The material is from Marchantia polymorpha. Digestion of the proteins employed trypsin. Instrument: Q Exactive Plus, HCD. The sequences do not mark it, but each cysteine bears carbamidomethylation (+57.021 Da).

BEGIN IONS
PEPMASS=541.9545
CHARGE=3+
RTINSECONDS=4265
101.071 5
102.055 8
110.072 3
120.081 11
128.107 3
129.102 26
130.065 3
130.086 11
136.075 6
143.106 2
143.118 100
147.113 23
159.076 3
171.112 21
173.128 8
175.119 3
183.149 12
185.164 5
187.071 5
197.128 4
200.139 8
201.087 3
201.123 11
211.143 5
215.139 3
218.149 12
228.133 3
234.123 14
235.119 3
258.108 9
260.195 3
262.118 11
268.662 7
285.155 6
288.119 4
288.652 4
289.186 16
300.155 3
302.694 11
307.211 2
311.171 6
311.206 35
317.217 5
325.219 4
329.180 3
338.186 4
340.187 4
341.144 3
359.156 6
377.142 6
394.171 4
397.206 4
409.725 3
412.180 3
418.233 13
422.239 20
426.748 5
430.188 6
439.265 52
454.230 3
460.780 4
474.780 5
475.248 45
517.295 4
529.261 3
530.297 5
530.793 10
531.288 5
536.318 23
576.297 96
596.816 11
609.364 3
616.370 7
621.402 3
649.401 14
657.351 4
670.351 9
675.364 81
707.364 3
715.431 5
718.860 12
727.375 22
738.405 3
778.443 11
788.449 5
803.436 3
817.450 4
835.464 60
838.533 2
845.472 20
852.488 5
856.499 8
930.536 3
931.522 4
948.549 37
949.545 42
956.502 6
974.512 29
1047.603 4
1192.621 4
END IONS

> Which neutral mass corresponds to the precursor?
Computed: 1622.842 Da. Method: (m/z − 1.00728) × 3.

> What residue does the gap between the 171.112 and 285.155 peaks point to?
The gap comes to 114.043. The residue that fits is asparagine (N), residue mass 114.043.

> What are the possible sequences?
GINFDQPHVVAEGLK (near certain)

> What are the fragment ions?
143.118: a2
835.464: y8-NH3
949.545: y9
129.102: y1-H2O
147.113: y1
727.375: y13²⁺
171.112: b2
418.233: y8-NH3²⁺
718.860: y13-NH3²⁺
130.086: y1-NH3
596.816: y11²⁺
120.081: immonium F
530.793: y10-NH3²⁺
670.351: y12²⁺
258.108: internal AEG
102.055: immonium E
616.370: y6
377.142: internal NFD
285.155: b3
426.748: y8²⁺
852.488: y8
101.071: immonium Q
715.431: y7
530.297: y10-H2O²⁺
317.217: y3
517.295: y5
931.522: y9-H2O
1192.621: y11
300.155: internal VAE
341.144: internal DQP
110.072: immonium H
260.195: y2
Likely interfering peptide: KPVNPIEGIVTGEAAK, charge 3, m/z 541.64; its peaks: y2 218.149, y3 289.186, b3 325.219, b4 439.265, y5 475.248, b5 536.318, y6 576.297, b6 649.401, y7 675.364, b7 778.443, y8 788.449, y9 845.472, b9 948.549, y10 974.512